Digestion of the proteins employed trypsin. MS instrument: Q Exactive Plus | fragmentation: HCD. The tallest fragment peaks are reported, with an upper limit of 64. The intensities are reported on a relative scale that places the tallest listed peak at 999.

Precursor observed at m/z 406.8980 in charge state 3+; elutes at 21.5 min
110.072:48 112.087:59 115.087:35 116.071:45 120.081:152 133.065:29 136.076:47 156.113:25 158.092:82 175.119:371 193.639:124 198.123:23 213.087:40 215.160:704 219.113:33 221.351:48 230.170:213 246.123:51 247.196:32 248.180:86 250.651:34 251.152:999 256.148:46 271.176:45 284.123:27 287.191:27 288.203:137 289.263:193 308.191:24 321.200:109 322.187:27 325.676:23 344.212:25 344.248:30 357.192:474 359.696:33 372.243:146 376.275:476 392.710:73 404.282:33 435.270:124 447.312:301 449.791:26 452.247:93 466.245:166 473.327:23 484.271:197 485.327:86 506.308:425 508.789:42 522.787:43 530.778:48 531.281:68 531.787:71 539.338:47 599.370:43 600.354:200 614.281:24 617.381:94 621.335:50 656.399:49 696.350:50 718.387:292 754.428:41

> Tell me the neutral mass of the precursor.
A neutral mass of 1217.672 Da follows from (m/z − 1.00728) × 3.

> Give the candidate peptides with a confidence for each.
[+229.1629]-RDPDAFLR
Confidence: firm, 99%

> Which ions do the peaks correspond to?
[(175.119, "y1+"), (288.203, "y2+"), (435.270, "y3+"), (506.308, "y4+"), (621.335, "y5+"), (718.387, "y6+"), (359.696, "y6++"), (193.639, "b1++"), (251.152, "b2++"), (357.192, "b4++"), (392.710, "b5++"), (466.245, "b6++"), (522.787, "b7++"), (158.092, "y1-NH3+"), (271.176, "y2-NH3+"), (484.271, "b2-NH3+"), (696.350, "b4-NH3+"), (213.087, "int. DP"), (219.113, "int. AF"), (284.123, "int. PDA"), (112.087, "immonium R-NH3"), (120.081, "immonium F"), (230.170, "cleaved tag")]

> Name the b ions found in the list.
b1, b2, b4, b5, b6 and b7.

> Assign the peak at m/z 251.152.
Ion b2++ is the peak at m/z 251.152: the first 2 residues (RD), charge 2+.